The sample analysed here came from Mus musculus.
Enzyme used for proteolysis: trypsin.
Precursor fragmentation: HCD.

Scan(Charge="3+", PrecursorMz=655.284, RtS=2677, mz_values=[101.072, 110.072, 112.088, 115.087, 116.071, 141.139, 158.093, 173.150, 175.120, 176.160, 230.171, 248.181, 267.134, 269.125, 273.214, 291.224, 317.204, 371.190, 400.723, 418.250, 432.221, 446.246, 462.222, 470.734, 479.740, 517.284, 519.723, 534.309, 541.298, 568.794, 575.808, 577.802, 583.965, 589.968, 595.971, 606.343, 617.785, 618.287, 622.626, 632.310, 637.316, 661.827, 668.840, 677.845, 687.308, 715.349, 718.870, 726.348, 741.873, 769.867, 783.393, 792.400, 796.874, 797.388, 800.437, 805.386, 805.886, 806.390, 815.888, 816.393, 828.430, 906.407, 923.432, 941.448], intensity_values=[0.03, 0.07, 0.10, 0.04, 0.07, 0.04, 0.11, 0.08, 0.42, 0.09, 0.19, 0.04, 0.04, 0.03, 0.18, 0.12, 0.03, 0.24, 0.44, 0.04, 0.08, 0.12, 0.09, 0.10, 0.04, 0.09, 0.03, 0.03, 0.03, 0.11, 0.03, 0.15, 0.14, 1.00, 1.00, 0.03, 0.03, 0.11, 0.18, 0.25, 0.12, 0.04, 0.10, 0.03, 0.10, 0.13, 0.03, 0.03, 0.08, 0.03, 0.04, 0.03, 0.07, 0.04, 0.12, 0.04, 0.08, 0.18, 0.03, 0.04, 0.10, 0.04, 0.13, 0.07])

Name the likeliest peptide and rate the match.
(tmt)-SEADT(ph)LPRS(ph)GEQER
Probability: 0.99
Other candidates: nothing close

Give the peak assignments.
175.120: y1; 432.221: y3; 618.287: y5; 519.723: y8^2; 317.204: b1; 446.246: b2; 517.284: b3; 632.310: b4; 158.093: y1-NH3; 687.308: y6-H3PO4; 470.734: y8-H3PO4^2; 617.785: y10-H3PO4^2; 715.349: b5-H3PO4; 828.430: b6-H3PO4; 541.298: b8-H3PO4^2; 418.250: a2; 622.626: prec-H3PO4^3; 101.072: imm Q; 112.088: imm R-NH3; 230.171: whole tag